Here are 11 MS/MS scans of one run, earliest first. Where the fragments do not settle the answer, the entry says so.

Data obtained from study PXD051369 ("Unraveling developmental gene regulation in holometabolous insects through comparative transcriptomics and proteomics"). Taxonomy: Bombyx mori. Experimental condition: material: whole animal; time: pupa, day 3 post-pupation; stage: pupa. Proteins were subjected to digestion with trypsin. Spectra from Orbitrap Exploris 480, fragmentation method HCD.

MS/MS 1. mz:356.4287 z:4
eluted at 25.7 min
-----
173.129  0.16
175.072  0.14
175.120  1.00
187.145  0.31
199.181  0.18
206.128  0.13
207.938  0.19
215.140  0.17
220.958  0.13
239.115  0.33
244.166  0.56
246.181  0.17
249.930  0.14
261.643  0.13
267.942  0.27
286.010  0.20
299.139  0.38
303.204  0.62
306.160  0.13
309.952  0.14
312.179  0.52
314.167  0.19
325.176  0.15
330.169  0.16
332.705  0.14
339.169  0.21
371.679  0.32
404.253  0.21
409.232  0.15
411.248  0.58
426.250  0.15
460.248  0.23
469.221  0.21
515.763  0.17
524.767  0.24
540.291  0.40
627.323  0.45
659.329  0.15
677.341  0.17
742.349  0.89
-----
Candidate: LTC[Carbamidomethyl]ED[Dehydrated]GTVRPHR (low, 45%) or LTC[Carbamidomethyl]EDGT[Dehydrated]VRPHR (low, 40%)
Positional isomers that this scan does not fully resolve.
Protein: Hemocytin (P98092)
Position in protein: 3052-3063
Species: Bombyx mori
Neutral mass: 1421.686 Da
Identified fragments for the leading candidate:
- 175.12: y1
- 187.15: a2
- 215.14: b2
- 312.18: y2
- 332.71: y5 2+
- 409.23: y3
- 460.25: y8 2+
- 515.76: y9-H2O 2+
- 524.77: y9 2+

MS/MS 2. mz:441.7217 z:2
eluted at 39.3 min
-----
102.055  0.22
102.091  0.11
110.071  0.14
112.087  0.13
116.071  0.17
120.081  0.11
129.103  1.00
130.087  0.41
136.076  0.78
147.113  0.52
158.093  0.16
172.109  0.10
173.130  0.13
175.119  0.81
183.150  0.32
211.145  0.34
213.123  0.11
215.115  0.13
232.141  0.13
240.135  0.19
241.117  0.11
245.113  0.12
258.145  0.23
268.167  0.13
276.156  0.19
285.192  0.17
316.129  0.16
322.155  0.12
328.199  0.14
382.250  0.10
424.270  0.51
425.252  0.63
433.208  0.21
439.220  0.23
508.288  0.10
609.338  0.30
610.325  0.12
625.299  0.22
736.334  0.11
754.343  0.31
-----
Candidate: KFAD[Dehydrated]YEK (moderate, 80%) or KFADYE[Dehydrated]K (very low, 10%)
Positional isomers that this scan does not fully resolve.
Protein: Pre-mRNA-processing factor 39 (A0A8R1WG01)
Position in protein: 380-386
Species: Bombyx mori
Neutral mass: 881.429 Da
Identified fragments for the leading candidate:
- 102.06: imm. E
- 120.08: imm. F
- 129.10: y1-H2O
- 130.09: y1-NH3
- 136.08: imm. Y
- 147.11: y1
- 258.15: y2-H2O
- 276.16: y2
- 316.13: internal FAD[Dehydrated]
- 433.21: p-NH3 2+
- 439.22: y3
- 736.33: b6
- 754.34: y6

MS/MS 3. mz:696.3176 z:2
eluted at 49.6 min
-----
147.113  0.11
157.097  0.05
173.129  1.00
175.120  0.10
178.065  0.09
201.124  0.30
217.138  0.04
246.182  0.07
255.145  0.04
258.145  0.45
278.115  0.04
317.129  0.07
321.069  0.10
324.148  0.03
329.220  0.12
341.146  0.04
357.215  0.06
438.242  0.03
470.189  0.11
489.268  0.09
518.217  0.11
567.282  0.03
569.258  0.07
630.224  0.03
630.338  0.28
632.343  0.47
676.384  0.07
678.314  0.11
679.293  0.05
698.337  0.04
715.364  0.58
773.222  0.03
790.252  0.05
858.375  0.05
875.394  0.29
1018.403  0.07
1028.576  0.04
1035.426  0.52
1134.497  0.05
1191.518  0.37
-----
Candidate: SIGVC[Carbamidomethyl]C[Carbamidomethyl]PENEVK (very high, 99%)
Mods: carbamidomethylation on C5 and carbamidomethylation on C6
Theoretical neutral mass: 1390.6221 Da
Intensity explained: 75%
Neutral mass: 1390.621 Da
Specificity: one end was not made by the enzyme
Order not shown by the fragments: S1-I2, P7-E8, N9-E10
Identified fragments:
- 147.11: y1
- 157.10: internal GV
- 173.13: a2
- 201.12: b2
- 246.18: y2
- 258.15: b3
- 317.13: internal GVC[Carbamidomethyl]
- 321.07: internal C[Carbamidomethyl]C[Carbamidomethyl]
- 329.22: a4
- 341.15: internal PEN
- 357.22: b4
- 470.19: internal PENE
- 489.27: y4
- 518.22: y8 2+
- 569.26: internal PENEV
- 698.34: y6-NH3
- 715.36: y6
- 858.38: y7-NH3
- 875.39: y7
- 1018.40: y8-NH3
- 1035.43: y8
- 1134.50: y9
- 1191.52: y10

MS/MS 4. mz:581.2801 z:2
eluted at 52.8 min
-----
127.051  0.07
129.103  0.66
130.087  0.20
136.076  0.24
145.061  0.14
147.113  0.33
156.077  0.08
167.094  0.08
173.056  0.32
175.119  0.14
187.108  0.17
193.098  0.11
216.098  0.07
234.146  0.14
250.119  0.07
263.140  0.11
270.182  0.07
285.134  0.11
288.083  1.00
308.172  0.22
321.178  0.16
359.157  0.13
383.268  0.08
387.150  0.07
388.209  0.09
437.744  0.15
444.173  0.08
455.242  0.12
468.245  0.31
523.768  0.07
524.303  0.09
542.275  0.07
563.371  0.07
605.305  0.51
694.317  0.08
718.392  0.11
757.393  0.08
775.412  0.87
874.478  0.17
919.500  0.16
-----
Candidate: N[Deamidated]GDVGIHFSSK (very high, 99%)
Mods: deamidation on N1
Theoretical neutral mass: 1160.5462 Da
Intensity explained: 79%
Neutral mass: 1160.546 Da
Order not shown by the fragments: none
Identified fragments:
- 129.10: y1-H2O
- 130.09: y1-NH3
- 145.06: a2
- 147.11: y1
- 173.06: b2
- 234.15: y2
- 270.18: internal VGI
- 285.13: internal HF
- 288.08: b3
- 308.17: internal GIH
- 321.18: y3
- 359.16: a4
- 387.15: b4
- 388.21: y7 2+
- 437.74: y8 2+
- 444.17: b5
- 455.24: internal GIHF
- 468.25: y4
- 523.77: y10 2+
- 605.31: y5
- 694.32: b7
- 718.39: y6
- 757.39: y7-H2O
- 775.41: y7
- 874.48: y8

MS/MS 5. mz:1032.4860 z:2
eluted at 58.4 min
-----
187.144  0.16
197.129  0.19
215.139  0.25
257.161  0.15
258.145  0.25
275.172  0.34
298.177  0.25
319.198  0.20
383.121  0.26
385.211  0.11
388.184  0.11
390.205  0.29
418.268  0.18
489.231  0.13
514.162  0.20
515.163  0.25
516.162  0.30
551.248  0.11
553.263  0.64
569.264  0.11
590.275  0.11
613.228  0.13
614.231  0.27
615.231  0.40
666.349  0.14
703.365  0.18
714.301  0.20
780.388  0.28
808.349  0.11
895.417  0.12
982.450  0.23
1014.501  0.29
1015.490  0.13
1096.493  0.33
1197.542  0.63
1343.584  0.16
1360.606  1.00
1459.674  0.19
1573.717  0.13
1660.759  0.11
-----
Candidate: LTTSSNVYTNSDNIYDQK picked at isotope +1 (very high, 99%)
Mods: none
Theoretical neutral mass: 2061.9491 Da
Intensity explained: 63%
Neutral mass: 2062.957 Da (M+1 peak)
Order not shown by the fragments: L1-T2, T3-S4, Y15-D16, Q17-K18
Identified fragments:
- 187.14: a2
- 197.13: b2-H2O
- 215.14: b2
- 257.16: y2-H2O
- 258.15: y2-NH3
- 275.17: y2
- 298.18: b3-H2O
- 385.21: b4-H2O
- 388.18: internal SSNV
- 553.26: y4
- 590.28: y10-H2O 2+
- 666.35: y5
- 703.37: b7
- 780.39: y6
- 895.42: y7
- 982.45: y8
- 1096.49: y9
- 1197.54: y10
- 1343.58: y11-NH3
- 1360.61: y11
- 1459.67: y12
- 1573.72: y13
- 1660.76: y14

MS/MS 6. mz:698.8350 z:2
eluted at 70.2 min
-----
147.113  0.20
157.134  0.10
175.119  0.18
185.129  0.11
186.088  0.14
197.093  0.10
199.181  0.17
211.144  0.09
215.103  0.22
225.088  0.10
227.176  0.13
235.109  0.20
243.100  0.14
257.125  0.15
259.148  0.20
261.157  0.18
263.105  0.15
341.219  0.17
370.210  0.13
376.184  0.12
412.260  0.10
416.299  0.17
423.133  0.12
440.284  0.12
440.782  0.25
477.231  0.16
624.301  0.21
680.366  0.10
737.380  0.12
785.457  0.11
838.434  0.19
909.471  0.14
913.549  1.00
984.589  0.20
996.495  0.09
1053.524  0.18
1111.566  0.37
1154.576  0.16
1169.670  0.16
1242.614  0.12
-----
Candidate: [Acetyl]-EATGSATLFTDGGK (moderate, 80%)
Neutral mass: 1395.655 Da
Identified fragments:
- 147.11: y1
- 215.10: a2
- 225.09: b2-H2O
- 243.10: b2
- 261.16: y3
- 376.18: y4
- 477.23: y5
- 624.30: y6
- 737.38: y7
- 838.43: y8
- 909.47: y9
- 996.50: y10
- 1053.52: y11
- 1154.58: y12

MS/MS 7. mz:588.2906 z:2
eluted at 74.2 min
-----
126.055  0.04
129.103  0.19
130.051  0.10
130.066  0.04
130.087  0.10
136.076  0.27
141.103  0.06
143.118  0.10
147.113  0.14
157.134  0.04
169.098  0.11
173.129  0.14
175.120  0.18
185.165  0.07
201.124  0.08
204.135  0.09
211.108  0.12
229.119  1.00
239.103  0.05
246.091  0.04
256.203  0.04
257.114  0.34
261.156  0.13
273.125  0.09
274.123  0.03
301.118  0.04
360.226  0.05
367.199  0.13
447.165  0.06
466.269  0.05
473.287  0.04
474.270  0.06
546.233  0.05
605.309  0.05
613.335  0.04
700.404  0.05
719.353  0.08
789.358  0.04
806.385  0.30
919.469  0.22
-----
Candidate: [Acetyl]-DVLSNMNVNK (moderate, 80%)
Neutral mass: 1174.567 Da
Identified fragments:
- 129.10: y1-H2O
- 130.05: a1
- 130.09: y1-NH3
- 147.11: y1
- 173.13: internal LS-CO
- 201.12: internal LS
- 229.12: a2
- 239.10: b2-H2O
- 246.09: internal NM
- 257.11: b2
- 261.16: y2
- 360.23: y3
- 447.17: internal SNMN
- 474.27: y4
- 605.31: y5
- 719.35: y6
- 789.36: y7-NH3
- 806.39: y7
- 919.47: y8

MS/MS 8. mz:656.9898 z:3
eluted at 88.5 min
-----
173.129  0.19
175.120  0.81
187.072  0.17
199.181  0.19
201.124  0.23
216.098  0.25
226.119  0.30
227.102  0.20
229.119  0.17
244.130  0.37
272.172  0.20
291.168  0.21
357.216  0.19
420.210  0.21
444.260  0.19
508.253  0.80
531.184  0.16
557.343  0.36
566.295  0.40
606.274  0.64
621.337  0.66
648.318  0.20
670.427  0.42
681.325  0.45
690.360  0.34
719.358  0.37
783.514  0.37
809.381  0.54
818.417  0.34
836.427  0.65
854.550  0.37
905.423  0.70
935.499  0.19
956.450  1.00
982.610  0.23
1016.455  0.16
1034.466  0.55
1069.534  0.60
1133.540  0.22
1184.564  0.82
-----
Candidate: [Acetyl]-HLSGAISQVEGELGEEGSK (low, 60%)
Neutral mass: 1967.948 Da
Identified fragments:
- 216.10: internal SGA
- 291.17: y3
- 420.21: y4
- 508.25: b5
- 606.27: y6
- 621.34: b6
- 690.36: b7-H2O
- 719.36: y7
- 818.42: b8-H2O
- 836.43: b8
- 905.42: y9
- 935.50: b9
- 1016.46: y10-H2O
- 1034.47: y10
- 1133.54: y11

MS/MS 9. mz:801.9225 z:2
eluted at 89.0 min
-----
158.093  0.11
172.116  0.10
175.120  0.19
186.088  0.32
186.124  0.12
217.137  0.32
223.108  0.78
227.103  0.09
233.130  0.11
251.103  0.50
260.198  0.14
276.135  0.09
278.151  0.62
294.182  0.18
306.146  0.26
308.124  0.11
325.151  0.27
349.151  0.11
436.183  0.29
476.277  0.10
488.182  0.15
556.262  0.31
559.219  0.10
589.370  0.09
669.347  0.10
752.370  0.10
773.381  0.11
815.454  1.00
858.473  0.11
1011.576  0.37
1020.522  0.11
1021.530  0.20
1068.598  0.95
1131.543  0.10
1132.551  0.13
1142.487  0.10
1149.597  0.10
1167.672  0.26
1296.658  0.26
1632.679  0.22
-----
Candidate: SYGQVGPVPELTDIK (very high, 99%)
Mods: none
Theoretical neutral mass: 1601.8301 Da
Intensity explained: 59%
Protein: Ommochrome-binding protein-like (A0A8R2QZG2)
Position in protein: 163-177
Species: Bombyx mori
Neutral mass: 1601.830 Da
Specificity: one end was not made by the enzyme
Order not shown by the fragments: S1-Y2, P7-V8, P9-L11, T12-D13, I14-K15
Identified fragments:
- 158.09: internal GQ-CO
- 186.09: internal GQ
- 223.11: a2
- 227.10: internal PE
- 251.10: b2
- 260.20: y2
- 294.18: internal PVP
- 308.12: b3
- 349.15: internal YGQ
- 436.18: b4
- 476.28: y4
- 556.26: internal PELTD
- 669.35: internal PELTDI
- 815.45: y7
- 1011.58: y9
- 1068.60: y10
- 1167.67: y11

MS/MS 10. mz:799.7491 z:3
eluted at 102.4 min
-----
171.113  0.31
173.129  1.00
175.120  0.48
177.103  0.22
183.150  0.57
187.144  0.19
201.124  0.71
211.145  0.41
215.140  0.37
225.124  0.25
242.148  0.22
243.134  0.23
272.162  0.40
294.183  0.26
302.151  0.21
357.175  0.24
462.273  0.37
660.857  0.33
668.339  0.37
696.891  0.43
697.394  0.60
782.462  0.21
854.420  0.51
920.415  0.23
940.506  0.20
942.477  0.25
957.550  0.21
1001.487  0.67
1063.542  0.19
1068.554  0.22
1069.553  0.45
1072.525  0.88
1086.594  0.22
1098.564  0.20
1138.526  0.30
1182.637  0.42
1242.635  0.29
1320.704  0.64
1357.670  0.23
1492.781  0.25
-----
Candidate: [Acetyl]-ISSDTIFVTAPHEATGGIIGVNR (low, 40%)
Neutral mass: 2396.225 Da
Identified fragments:
- 175.12: y1
- 215.14: a2
- 225.12: b2-H2O
- 243.13: b2
- 272.16: internal VTA
- 660.86: y13 2+
- 957.55: y10
- 1086.59: y11
- 1320.70: y13
- 1492.78: y15

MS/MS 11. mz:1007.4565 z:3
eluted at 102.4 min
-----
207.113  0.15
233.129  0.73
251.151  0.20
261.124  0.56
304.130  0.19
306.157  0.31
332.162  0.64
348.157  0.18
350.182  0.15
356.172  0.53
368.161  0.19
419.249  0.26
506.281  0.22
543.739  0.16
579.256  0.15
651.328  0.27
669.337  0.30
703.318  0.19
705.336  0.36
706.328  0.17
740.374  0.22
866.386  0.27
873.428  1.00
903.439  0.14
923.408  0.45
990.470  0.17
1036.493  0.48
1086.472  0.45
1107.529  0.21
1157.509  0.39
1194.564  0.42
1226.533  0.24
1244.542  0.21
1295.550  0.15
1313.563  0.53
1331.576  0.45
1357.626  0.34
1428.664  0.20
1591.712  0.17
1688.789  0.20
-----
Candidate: AFHPSYYGYASSPYAYSAYPAHLSYW picked at isotope +1 (very high, 99%)
Mods: none
Theoretical neutral mass: 3018.3289 Da
Intensity explained: 82%
Protein: Putative cuticle protein (BmorCPR59, C0H6Q1)
Position in protein: 178-203
Species: Bombyx mori
Neutral mass: 3019.348 Da (M+1 peak)
Order not shown by the fragments: A1-H3, P4-Y6, P13-Y14, P20-A21, L23-S24, Y25-W26
Identified fragments:
- 233.13: internal PY-CO
- 251.15: internal HL
- 261.12: internal PY
- 306.16: internal PAH
- 332.16: internal PYA
- 348.16: internal PSY
- 356.17: b3
- 368.16: y2
- 543.74: b9 2+
- 579.26: b10 2+
- 669.34: internal PAHLSY
- 703.32: b6
- 705.34: y5
- 866.39: b7
- 873.43: y7
- 923.41: b8
- 1036.49: y8
- 1086.47: b9
- 1107.53: y9
- 1157.51: b10
- 1194.56: y10
- 1226.53: b22 2+
- 1244.54: b11
- 1313.56: b12-H2O
- 1331.58: b12
- 1357.63: y11
- 1428.66: y12
- 1688.79: y14